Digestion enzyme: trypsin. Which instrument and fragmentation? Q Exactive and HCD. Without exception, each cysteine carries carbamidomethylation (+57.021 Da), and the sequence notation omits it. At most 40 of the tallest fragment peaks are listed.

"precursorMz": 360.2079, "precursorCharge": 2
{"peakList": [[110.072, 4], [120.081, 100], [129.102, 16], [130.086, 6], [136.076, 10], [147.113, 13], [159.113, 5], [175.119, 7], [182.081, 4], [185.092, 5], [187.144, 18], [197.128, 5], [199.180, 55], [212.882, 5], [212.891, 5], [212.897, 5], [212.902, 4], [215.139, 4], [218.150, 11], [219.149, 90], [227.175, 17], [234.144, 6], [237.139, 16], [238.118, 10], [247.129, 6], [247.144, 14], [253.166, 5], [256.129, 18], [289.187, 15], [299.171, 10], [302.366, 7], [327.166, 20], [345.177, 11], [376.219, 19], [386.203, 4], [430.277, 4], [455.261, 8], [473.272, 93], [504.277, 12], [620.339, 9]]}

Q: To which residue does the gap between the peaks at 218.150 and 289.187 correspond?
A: The interval measures 71.037 and matches alanine (A), residue mass 71.037.

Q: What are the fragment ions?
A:
120.08	F immonium
129.10	y1-H2O
130.09	y1-NH3
147.11	y1
185.09	internal PS
218.15	y2
219.15	a2
237.14	y5++
238.12	internal PSA-H2O
247.14	b2
256.13	internal PSA
289.19	y3
327.17	internal PSAA
376.22	y4
455.26	y5-H2O
473.27	y5
620.34	y6

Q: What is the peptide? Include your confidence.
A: VFPSAAK, probability 99%